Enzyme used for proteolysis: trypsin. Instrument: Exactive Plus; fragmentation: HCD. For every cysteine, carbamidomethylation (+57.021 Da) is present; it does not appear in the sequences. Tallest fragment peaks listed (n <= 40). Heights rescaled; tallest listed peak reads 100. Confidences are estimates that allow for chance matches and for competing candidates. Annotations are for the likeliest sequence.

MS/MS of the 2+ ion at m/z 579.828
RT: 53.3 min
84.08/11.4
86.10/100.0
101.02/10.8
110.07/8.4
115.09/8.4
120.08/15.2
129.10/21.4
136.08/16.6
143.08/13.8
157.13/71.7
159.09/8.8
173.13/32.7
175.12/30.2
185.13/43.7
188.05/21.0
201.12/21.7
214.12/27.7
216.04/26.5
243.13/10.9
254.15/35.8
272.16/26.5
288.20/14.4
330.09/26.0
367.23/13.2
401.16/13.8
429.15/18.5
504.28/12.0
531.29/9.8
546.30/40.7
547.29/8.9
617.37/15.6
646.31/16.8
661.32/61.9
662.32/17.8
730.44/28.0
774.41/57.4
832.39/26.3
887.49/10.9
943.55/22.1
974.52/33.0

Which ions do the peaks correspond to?
m/z 175.12: y1 +R
m/z 288.20: y2 +L
m/z 546.30: y5 +GNS
m/z 661.32: y6 +D
m/z 774.41: y7 +L
m/z 887.49: y8 +L
m/z 974.52: y9 +S
m/z 185.13: b2 +AL
m/z 272.16: b3 +S
m/z 254.15: b3-18
m/z 367.23: b4-18
m/z 157.13: a2
m/z 173.13: internal LS-28
m/z 201.12: internal LS
m/z 86.10: imm(L/I)

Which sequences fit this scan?
ALSLLDGNSLR, very strong, 99%
Further peaks fit a co-eluting peptide: AAALWDEVAGR (2+), giving b2 143.08, b3 214.12, y5 531.29, y6 646.31, y7 832.39